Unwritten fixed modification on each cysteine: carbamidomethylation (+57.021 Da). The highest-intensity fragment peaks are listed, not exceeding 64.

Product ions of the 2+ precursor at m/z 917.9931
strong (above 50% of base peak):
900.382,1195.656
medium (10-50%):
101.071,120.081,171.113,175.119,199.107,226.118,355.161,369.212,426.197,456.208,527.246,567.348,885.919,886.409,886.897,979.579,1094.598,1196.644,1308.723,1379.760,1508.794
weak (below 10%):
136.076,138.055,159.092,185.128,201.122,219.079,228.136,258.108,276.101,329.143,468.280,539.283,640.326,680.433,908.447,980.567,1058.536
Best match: TPQEAITDGLEIVVSPR(+10) [99%]
Mods: a heavy SILAC label on R17
Calculated monoisotopic mass: 1833.9712 Da
From protein: E3 ubiquitin-protein ligase RING2 (RNF2, Q99496)
Location: 27-43
Ions assigned:
101.071: immonium Q
171.113: a2
185.128: y1
199.107: b2
226.118: int(PQ)
258.108: int(QE)
329.143: int(QEA)
355.161: int(PQE)
369.212: y3
426.197: int(PQEA)
456.208: b4
468.280: y4
527.246: b5
539.283: int(PQEAI)
567.348: y5
640.326: b6
680.433: y6
979.579: y9
1094.598: y10
1195.656: y11
1308.723: y12
1379.760: y13

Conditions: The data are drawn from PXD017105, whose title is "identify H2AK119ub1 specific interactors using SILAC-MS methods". The sample material stems from Homo sapiens. The sample: strain: HEK293T; material: nuclear extract pull-down; extract: mononucleosome pull-down, in-gel digest; bait: H2AK119ub1 mononucleosome and unmodified H2A mononucleosome mixed. The digestion used trypsin. Instrument = Q Exactive; fragmentation = HCD.